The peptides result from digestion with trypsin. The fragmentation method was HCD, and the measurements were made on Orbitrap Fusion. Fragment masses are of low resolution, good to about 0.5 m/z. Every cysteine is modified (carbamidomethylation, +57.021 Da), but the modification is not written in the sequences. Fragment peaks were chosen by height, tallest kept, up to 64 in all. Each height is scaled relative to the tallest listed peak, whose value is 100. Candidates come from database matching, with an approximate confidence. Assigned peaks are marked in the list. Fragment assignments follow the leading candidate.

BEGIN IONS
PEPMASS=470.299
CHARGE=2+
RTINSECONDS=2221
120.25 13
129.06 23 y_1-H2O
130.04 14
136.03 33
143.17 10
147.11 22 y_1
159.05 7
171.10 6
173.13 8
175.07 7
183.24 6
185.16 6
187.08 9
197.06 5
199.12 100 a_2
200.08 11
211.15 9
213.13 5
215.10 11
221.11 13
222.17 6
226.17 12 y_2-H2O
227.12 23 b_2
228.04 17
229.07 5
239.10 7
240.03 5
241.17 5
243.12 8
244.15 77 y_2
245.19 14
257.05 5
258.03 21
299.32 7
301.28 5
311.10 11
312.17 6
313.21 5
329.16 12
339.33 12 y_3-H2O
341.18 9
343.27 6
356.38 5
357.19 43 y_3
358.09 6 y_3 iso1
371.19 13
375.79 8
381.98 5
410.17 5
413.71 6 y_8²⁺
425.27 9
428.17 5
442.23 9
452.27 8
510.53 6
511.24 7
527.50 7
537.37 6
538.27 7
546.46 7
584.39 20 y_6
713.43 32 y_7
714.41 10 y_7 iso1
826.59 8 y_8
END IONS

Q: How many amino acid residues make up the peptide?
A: 9 residues.

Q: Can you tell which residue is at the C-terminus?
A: Lysine, K.

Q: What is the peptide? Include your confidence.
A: LLEGAVLPK
ID confidence: 99%

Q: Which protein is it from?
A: Arrestin domain-containing 5 (ARRDC5, V5PZZ6), residues 314 to 322.